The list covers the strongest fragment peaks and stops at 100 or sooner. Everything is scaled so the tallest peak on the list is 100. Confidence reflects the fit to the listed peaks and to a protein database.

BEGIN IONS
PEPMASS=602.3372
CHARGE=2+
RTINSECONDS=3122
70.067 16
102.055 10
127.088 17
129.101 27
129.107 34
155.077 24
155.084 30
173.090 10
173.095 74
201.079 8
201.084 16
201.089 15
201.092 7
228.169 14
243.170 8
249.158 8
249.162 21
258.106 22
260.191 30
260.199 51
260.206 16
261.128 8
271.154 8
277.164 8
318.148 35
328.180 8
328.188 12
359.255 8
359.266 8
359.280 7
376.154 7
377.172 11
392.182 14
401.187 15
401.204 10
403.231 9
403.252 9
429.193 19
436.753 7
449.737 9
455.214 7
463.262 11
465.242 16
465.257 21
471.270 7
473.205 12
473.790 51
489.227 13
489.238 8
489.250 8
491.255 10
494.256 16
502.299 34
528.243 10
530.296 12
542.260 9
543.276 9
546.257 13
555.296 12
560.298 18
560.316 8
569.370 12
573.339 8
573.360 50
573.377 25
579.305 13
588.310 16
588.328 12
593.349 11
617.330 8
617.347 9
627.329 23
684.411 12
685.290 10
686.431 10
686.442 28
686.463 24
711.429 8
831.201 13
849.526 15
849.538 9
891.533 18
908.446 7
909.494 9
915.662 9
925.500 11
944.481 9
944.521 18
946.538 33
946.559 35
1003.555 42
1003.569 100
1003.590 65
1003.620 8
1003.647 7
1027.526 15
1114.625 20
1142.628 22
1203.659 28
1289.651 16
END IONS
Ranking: {"AEGPYIDVVKL": "firm, 99%"}
Molecular formula: C56H90N12O17 | Calculated mass: 1202.6547 Da | Precursor error: +4.3 ppm | Share of listed intensity explained: 31% | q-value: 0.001 | Protein match: Sorting nexin-14 (SNX14, Q9Y5W7) | Protein positions: 423-433 | Observed mass: 1202.660 Da | Residues the ladder does not order: A1-E2, D7-V8, K10-L11
Ions assigned: 70.07 immonium P | 102.06 immonium E | 173.09 a2 | 201.09 b2 | 243.17 y2-NH3 | 258.11 b3 | 260.20 y2 | 318.15 GPY internal | 328.19 IDV internal | 359.27 y3 | 392.18 YID internal | 473.79 y8++ | 489.24 PYID internal | 491.26 YIDV internal | 502.30 y9++ | 573.36 y5 | 588.31 PYIDV internal | 686.44 y6 | 849.53 y7 | 944.48 b9 | 946.56 y8 | 1003.59 y9 | 1114.63 y10-H2O

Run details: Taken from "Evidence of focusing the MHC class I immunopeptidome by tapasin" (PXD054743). The specimen is from Homo sapiens. Sample details: strain: LCL 721.220; material: B-lymphoblast cell line; genotype: HLA-B*44:05 with tapasin; extract: MHC class I immunoaffinity purified peptides, acid eluted; fraction: 4. Which protease was used? None; the peptides were measured undigested. The data come from TripleTOF 5600.